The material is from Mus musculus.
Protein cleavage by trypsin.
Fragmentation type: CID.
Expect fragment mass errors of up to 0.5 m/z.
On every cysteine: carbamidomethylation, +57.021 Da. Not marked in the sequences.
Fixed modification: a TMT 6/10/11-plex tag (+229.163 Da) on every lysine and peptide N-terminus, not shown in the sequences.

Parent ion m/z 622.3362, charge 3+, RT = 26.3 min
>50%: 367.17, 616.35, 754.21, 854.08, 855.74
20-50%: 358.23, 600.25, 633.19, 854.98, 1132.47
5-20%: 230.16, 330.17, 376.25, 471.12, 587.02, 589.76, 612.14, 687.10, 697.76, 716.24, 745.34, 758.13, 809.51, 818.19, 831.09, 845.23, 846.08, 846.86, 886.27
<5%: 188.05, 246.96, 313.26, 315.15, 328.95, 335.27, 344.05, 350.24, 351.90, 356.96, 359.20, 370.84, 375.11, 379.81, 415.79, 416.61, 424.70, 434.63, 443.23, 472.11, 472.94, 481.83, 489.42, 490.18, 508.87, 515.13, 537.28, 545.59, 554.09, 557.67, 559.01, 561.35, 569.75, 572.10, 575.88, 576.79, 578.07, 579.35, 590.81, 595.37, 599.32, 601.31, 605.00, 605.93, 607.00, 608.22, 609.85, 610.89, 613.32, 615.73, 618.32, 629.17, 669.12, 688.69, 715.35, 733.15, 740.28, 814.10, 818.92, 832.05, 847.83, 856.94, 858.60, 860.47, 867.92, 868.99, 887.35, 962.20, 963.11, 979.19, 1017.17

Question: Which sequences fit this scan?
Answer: QLESAQMDSNRK (99%)

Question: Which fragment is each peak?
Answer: y1 at 376.25, y4^2 at 367.17, y5^2 at 424.70, y6^2 at 490.18, y7^2 at 554.09, y8^2 at 589.76, y9^2 at 633.19, y10^2 at 697.76, y11^2 at 754.21, b2 at 471.12, b3 at 600.25, b6 at 886.27, b8 at 1132.47, a1 at 330.17, a2 at 443.23, b1 or y1-H2O at 358.23, b11^2 or y11-H2O^2 at 745.34, precursor-H2O^3 at 616.35, b2+i at 472.11, b6+i at 887.35